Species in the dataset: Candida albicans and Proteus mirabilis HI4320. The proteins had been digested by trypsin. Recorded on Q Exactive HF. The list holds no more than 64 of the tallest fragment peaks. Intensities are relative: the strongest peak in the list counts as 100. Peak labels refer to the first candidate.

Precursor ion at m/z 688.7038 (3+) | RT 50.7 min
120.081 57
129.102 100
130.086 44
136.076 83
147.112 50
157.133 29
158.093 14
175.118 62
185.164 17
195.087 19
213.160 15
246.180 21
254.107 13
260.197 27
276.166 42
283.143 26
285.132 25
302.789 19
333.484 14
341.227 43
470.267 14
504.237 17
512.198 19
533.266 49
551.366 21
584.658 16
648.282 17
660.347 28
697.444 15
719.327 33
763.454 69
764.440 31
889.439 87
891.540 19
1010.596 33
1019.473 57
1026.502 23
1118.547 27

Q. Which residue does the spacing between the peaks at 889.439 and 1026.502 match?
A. Difference 137.063, in line with histidine (H) (residue mass 137.059).

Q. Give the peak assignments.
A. immonium F (120.081), a2 (157.133), y1-NH3 (158.093), y1 (175.118), int HG (195.087), y2 (276.166), int FH (285.132), b3 (341.227), y4 (533.266), b5 (551.366), y6 (719.327), b7 (763.454), y8 (889.439), b8 (891.540), y9 (1026.502)

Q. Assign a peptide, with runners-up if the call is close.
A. ALRPLPDKFHGLADQETR (99%)

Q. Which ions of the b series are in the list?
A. b3, b5, b7 and b8.

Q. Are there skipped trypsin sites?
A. 1 in total, after K8.

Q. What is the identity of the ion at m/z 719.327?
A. The peak at m/z 719.327 is the ion y6, which here means the last 6 residues (ADQETR), charge 1+.

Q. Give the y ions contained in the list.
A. y1, y2, y4, y6, y8 and y9.